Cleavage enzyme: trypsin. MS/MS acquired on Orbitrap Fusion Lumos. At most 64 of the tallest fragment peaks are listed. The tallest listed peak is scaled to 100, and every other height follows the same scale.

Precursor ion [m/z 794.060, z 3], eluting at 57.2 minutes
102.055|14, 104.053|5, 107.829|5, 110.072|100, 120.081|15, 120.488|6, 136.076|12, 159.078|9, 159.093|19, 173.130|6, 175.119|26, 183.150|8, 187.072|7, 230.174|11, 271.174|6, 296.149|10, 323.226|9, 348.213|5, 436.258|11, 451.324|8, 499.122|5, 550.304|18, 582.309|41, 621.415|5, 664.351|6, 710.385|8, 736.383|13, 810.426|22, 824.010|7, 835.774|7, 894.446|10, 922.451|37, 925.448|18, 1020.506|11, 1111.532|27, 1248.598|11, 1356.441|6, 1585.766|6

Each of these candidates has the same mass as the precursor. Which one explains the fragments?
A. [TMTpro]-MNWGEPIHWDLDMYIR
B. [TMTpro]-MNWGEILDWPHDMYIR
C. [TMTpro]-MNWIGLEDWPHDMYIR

Choice A ([TMTpro]-MNWGEPIHWDLDMYIR).

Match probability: 99%
Fragment annotation:
  175.119 y1
  582.309 y4
  810.426 y6
  925.448 y7
  1111.532 y8
  1248.598 y9
  436.258 b1
  550.304 b2
  736.383 b3
  922.451 b5
  271.174 y2-NH3
  159.078 GE-CO internal
  187.072 GE internal
  102.055 imm E
  104.053 imm M
  110.072 imm H
  136.076 imm Y
  159.093 imm W